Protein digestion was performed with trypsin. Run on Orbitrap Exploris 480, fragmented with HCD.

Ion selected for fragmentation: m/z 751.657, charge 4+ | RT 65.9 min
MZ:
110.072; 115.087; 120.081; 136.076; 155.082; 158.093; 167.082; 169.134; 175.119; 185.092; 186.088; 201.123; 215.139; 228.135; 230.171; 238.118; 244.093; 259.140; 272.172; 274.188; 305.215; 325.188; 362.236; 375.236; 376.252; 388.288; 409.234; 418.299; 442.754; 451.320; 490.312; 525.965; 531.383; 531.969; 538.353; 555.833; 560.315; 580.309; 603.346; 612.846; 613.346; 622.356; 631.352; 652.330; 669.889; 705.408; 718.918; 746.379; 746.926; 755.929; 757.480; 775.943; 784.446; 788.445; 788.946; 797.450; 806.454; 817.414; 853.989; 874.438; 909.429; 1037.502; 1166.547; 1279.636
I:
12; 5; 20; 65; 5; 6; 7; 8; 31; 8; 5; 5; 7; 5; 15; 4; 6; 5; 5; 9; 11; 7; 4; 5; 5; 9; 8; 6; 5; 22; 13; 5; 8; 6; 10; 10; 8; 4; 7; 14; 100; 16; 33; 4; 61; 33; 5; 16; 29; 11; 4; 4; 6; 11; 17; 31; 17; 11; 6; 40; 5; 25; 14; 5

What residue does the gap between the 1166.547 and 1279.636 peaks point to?
Gap of 113.089 observed, consistent with residue mass 113.084 for leucine or isoleucine (L/I).

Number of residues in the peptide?
22 residues in total.

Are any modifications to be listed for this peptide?
Yes, specifically a TMTpro tag on the N-terminus and a TMTpro tag on K1.

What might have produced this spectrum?
1. [TMTpro]-K[TMTpro]NQMDIATTLLEYGADANAVTR (99%)

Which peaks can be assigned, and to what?
613.35 b5^2; 136.08 Imm-Y; 669.89 b6^2; 874.44 y9; 631.35 y6; 705.41 b7^2; 797.45 b9-H2O^2; 175.12 y1; 746.93 b8-H2O^2; 1037.50 y10; 806.45 b9^2; 746.38 y7; 1166.55 y11; 490.31 b3^2; 305.22 intact tag; 755.93 b8^2; 817.41 y8; 555.83 b4^2; 560.32 y5; 215.14 internal-TL; 158.09 y1-NH3; 244.09 internal-GAD; 853.99 b10-H2O^2; 201.12 internal-VT; 1279.64 y12; 375.24 y3; 186.09 internal-AN; 259.14 y2-NH3

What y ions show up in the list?
y1, y3, y5, y6, y7, y8, y9, y10, y11 and y12.